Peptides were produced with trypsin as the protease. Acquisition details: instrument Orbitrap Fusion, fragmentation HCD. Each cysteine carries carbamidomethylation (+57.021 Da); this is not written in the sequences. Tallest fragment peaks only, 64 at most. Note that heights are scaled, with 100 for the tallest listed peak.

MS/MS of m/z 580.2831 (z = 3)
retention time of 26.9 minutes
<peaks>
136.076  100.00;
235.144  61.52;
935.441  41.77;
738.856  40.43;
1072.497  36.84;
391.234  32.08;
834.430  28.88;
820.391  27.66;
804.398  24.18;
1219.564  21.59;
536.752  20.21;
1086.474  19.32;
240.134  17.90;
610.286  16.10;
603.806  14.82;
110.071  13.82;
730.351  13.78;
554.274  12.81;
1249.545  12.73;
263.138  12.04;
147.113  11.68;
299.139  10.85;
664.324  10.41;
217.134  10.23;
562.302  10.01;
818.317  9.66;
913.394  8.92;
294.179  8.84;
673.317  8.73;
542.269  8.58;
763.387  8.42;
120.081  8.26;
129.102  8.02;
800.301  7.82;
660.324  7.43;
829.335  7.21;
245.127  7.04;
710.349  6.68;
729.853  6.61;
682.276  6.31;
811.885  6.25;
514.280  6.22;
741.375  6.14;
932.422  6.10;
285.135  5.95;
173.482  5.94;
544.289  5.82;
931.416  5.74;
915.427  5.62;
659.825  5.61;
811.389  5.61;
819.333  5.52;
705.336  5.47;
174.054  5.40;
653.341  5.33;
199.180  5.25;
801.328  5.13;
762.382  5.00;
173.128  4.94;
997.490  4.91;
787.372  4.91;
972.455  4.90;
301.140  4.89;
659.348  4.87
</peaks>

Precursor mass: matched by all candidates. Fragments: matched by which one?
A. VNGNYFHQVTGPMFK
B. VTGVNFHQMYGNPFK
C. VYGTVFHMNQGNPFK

Select C (VYGTVFHMNQGNPFK).

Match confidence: 0.99
Peaks accounted for: 110.07: imm. H | 120.08: imm. F | 129.10: y1-H2O | 136.08: imm. Y | 147.11: y1 | 235.14: a2 | 245.13: b2-H2O | 263.14: b2 | 285.14: int FH | 294.18: y2 | 391.23: y3 | 536.75: y9^2 | 562.30: y5 | 610.29: y10^2 | 659.83: y11^2 | 660.32: y11^2 isotope | 710.35: y12^2 | 729.85: y13-H2O^2 | 738.86: y13^2 | 787.37: y7-NH3 | 804.40: b7 | 811.39: y14-H2O^2 | 811.89: y14-H2O^2 isotope | 820.39: y14^2 | 935.44: b8 | 1072.50: y9 | 1219.56: y10